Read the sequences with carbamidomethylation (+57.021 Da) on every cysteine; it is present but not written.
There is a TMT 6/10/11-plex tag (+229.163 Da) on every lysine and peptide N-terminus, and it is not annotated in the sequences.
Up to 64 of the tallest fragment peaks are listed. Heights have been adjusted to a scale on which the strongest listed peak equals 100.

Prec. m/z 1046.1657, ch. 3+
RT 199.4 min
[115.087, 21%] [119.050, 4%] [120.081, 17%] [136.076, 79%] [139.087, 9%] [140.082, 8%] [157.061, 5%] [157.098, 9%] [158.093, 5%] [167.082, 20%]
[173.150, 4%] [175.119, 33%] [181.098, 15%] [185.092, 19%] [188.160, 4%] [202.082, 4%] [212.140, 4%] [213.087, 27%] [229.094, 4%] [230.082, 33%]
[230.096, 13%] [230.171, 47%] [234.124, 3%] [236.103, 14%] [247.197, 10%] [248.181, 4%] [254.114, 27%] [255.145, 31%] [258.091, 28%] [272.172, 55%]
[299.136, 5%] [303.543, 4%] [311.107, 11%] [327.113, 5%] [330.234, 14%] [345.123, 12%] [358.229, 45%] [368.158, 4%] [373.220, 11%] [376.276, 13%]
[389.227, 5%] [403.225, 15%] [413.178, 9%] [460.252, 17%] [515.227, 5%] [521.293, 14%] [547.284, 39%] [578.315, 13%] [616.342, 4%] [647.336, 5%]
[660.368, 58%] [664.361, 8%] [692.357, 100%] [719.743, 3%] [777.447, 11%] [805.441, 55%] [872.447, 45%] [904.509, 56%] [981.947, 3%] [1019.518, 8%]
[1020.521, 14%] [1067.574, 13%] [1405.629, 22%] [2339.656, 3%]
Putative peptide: QYGNIVYM[Oxidation]PCSPSNNFFPDLSSTPR
Certainty: almost certain
Could also be: none found
Calculated monoisotopic mass: 3135.4633 Da
Explained intensity: 78%
Observed mass: 3135.475 Da
Matched peaks: Imm-F at 120.08; Imm-Y at 136.08; internal-SP-CO at 157.10; y1-NH3 at 158.09; internal-SP-H2O at 167.08; y1 at 175.12; internal-SP at 185.09; internal-SN at 202.08; internal-PD at 213.09; internal-NN at 229.09; internal-PC-CO at 230.10; intact tag at 230.17; y2-NH3 at 255.15; internal-PC at 258.09; y2 at 272.17; internal-PSN at 299.14; internal-YM[Oxidation] at 311.11; internal-PCS-H2O at 327.11; a1 at 330.23; internal-PCS at 345.12; b1 at 358.23; y3 at 373.22; internal-PSNN at 413.18; y4 at 460.25; b2 at 521.29; y5 at 547.28; b3 at 578.32; y6 at 660.37; a4 at 664.36; b4 at 692.36; a5 at 777.45; b5 at 805.44; y8 at 872.45; b6 at 904.51; y9 at 1019.52; b7 at 1067.57

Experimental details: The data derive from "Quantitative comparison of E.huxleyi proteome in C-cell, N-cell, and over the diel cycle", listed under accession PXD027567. The sample was taken from Emiliania huxleyi. The peptides come from proteins digested with trypsin. Note that the data were acquired on Q Exactive HF with HCD fragmentation.